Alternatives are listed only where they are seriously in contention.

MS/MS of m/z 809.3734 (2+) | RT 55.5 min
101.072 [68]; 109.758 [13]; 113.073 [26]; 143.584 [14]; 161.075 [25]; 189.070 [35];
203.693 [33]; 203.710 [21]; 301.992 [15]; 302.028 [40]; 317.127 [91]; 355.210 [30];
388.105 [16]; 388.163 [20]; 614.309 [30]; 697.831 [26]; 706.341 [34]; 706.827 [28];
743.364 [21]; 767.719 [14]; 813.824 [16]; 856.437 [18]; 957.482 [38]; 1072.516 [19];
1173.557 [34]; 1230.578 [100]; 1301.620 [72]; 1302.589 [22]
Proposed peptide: GMQAGTDTLEMQHAK
Assignment confidence: 99%
Modified residues: none; Theoretical neutral mass: 1616.7287 Da; Matched intensity: 70%; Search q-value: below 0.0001; Protein match: Nebulette (NEBL, O76041); Order taken from the database: G1-M2, L9-E10, M11-Q12, H13-K15
Peak labels: 101.072 is imm. Q | 161.075 is a2 | 189.070 is b2 | 317.127 is b3 | 355.210 is y3 | 388.163 is b4 | 614.309 is y5 | 706.341 is y13-H2O++ | 706.827 is y13-NH3++ | 856.437 is y7 | 957.482 is y8 | 1072.516 is y9 | 1173.557 is y10 | 1230.578 is y11 | 1301.620 is y12

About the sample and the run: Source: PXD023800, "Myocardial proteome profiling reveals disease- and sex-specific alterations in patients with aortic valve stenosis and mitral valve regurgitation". Sample origin: Homo sapiens. Left ventricular myocardial biopsies from patients with aortic valve stenosis, mitral valve regurgitation and healthy donor hearts were profiled by label-free proteomics to find disease- and sex-specific protein changes. Individual samples were measured on an Orbitrap Fusion, and a pooled reference peptide mix from all groups was measured on a Q Exactive HF-X. Sample details: run type: pooled QC; method: Q Exactive HF-X, label-free data-dependent acquisition, unfractionated. The enzyme used for digestion was trypsin. Fragmentation type: HCD.